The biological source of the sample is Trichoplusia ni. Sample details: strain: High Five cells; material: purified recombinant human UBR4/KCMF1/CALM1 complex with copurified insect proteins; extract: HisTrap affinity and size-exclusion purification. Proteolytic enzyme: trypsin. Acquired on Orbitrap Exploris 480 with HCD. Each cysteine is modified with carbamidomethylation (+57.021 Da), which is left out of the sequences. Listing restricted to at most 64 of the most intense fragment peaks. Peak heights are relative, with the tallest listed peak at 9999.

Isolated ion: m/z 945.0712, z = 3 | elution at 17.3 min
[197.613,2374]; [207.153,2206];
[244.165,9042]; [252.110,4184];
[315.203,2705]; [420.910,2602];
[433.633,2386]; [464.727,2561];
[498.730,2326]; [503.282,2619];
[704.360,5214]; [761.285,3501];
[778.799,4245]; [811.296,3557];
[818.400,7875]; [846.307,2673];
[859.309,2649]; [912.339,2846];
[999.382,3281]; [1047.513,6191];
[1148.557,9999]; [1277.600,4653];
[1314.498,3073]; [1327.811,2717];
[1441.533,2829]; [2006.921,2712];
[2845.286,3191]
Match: NHEDNSNTSNSNGNAETTQNGGSTSAPK
Estimated confidence: 90%
Formula: C107H169N39O52 | Monoisotopic mass: 2832.1779 Da | Share of listed intensity explained: 69% | Cleavages seen: 13 of 27 | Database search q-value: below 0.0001 | From protein: RING-type E3 ubiquitin transferase (LOC113494849, A0A7E5VLG4) | Observed mass: 2832.192 Da | Order not fixed by the main ion series: N1-H2, E3-N7, N10-N12, G13-A15, T18-Q19, G21-S23, T24-S25, P27-K28
Peaks accounted for: y(2) (244.165) | y(3) (315.203) | y(5) (503.282) | y(8) (704.360) | y(9) (818.400) | y(11) (1047.513) | y(12) (1148.557) | y(13) (1277.600) | b(2) (252.110) | b(7) (811.296) | b(8) (912.339) | b(9) (999.382) | b(12) (1314.498) | b(15)++ (778.799) | y(10)-H2O++ (464.727)